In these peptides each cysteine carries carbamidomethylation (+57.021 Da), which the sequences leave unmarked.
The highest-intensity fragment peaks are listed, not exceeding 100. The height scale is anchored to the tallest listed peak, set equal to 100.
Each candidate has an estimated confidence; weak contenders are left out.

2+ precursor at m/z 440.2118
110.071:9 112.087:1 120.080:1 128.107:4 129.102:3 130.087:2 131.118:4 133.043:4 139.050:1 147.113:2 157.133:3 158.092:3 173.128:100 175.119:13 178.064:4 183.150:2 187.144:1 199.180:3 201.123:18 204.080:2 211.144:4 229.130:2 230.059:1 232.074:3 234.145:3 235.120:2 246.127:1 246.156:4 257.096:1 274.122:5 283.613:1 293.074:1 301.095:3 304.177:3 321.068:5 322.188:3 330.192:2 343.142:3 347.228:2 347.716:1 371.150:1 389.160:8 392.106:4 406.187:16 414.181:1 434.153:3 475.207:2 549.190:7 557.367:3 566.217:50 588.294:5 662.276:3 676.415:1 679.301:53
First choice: SLLCCAR [secure, 99%]
Modified residues: only the fixed ones | Elemental formula: C34H62N12O11S2 | Monoisotopic mass: 878.4102 Da | Residues whose order the peaks leave open: S1-L2
Matched peaks: 112.087 is imm(R-NH3), 133.043 is imm(C(cam)), 158.092 is y1-NH3, 173.128 is a2, 175.119 is y1, 201.123 is b2, 204.080 is int. CA-CO, 229.130 is y2-NH3, 232.074 is int. CA, 246.127 is int. LC-CO, 246.156 is y2, 274.122 is int. LC, 283.613 is y4++, 293.074 is int. CC-CO, 321.068 is int. CC, 389.160 is y3-NH3, 392.106 is int. CCA, 406.187 is y3, 434.153 is int. LCC, 549.190 is y4-NH3, 566.217 is y4, 662.276 is y5-NH3, 679.301 is y5

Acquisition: Experimental condition: run type: standard. Precursor fragmentation: HCD. Material: synthetic peptides.